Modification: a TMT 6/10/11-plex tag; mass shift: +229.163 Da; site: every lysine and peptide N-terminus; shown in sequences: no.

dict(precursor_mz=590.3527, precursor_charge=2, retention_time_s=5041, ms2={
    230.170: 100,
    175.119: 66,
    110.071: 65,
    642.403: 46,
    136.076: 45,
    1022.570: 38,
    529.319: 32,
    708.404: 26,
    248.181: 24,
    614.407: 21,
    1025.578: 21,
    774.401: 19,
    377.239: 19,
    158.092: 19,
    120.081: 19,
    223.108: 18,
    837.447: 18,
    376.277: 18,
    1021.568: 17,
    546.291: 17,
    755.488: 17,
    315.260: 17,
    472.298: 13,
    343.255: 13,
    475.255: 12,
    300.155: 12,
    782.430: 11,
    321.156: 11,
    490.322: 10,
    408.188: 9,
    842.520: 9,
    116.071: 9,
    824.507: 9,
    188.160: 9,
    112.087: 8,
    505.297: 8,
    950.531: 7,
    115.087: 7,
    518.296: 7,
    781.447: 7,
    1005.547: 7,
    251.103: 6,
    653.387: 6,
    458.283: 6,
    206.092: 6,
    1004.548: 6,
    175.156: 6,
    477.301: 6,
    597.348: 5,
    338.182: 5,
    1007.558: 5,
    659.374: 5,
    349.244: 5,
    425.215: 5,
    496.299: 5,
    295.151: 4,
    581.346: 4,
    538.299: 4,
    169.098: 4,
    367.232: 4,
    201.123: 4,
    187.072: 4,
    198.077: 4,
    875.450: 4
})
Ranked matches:
1. IEGLISYR, very high, 99%
Mods: only the fixed ones
Theoretical neutral mass: 1178.6862 Da
Precursor mass error: +3.9 ppm
Explained intensity: 52%
Cleavages seen: 7 of 7
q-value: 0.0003
Protein match: Proton-coupled zinc antiporter SLC30A5 (SLC30A5, Q8TAD4)
Position in protein: 670-677
Organism: Homo sapiens
Neutral mass: 1178.691 Da
Order taken from the database: none
Peaks accounted for: 230.170 intact tag; 175.119 y1; 642.403 b4; 136.076 imm Y; 529.319 b3; 708.404 y6; 614.407 a4; 158.092 y1-NH3; 837.447 y7; 755.488 b5; 315.260 a1; 472.298 b2; 343.255 b1; 300.155 int EGL; 321.156 y2-NH3; 408.188 y3-NH3; 842.520 b6; 824.507 b6-H2O; 112.087 imm R-NH3; 338.182 y2; 425.215 y3; 581.346 prec-H2O^2; 538.299 y4

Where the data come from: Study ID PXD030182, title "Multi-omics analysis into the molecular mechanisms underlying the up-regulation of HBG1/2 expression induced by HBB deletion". This one is from Homo sapiens. Sample conditions: strain: HUDEP2; material: cells; mixed conditions: wild type and HBB knockout. Digestion enzyme: trypsin. The measurements used LTQ Orbitrap as the mass spectrometer and HCD for fragmentation.